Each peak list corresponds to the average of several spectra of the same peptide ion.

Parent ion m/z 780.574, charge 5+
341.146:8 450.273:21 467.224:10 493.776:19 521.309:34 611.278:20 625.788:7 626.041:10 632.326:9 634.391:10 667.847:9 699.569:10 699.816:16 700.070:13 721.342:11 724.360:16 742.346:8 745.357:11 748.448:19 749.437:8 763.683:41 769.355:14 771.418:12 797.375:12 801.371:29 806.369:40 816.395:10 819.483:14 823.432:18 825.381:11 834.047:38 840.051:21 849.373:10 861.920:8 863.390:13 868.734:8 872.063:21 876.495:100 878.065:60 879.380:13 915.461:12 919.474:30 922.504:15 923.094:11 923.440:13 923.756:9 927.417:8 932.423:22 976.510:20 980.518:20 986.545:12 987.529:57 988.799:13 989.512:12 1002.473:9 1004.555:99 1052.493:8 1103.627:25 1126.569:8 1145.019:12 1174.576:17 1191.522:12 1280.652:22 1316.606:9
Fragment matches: [(450.27, "y4"), (521.31, "y5 +A"), (634.39, "y6 +I"), (748.45, "y7 +N"), (819.48, "y8 +A"), (876.50, "y9 +G"), (1004.56, "y10 +Q"), (1103.63, "y11 +V"), (769.36, "y22 3+"), (989.51, "b8"), (1126.57, "b9 +H"), (632.33, "b10 2+ +H"), (667.85, "b11 2+ +A"), (797.38, "b13 2+ +C[Carbamidomethyl]V"), (861.92, "b14 2+ +E"), (1145.02, "b20 2+"), (763.68, "b20 3+"), (806.37, "b21 3+ +Q"), (840.05, "b22 3+ +T"), (987.53, "y10-NH3")]
Sequence: LHHIM[Oxidation]LDIHHAC[Carbamidomethyl]VEHGGEGEQTN[Deamidated]YVQGANIAGFVK
Certainty: confident
Modified residues: oxidation on M5, carbamidomethylation on C12 and deamidation on N23
Elemental formula: C169H256N50O53S2
Backbone bonds with an ion: 17 of 34
Residues the ladder does not order: L1-I8, C12-V13, H15-E20, N23-Y24, G32-K35

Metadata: The biological material was derived from Escherichia coli. The data were collected using HCD fragmentation.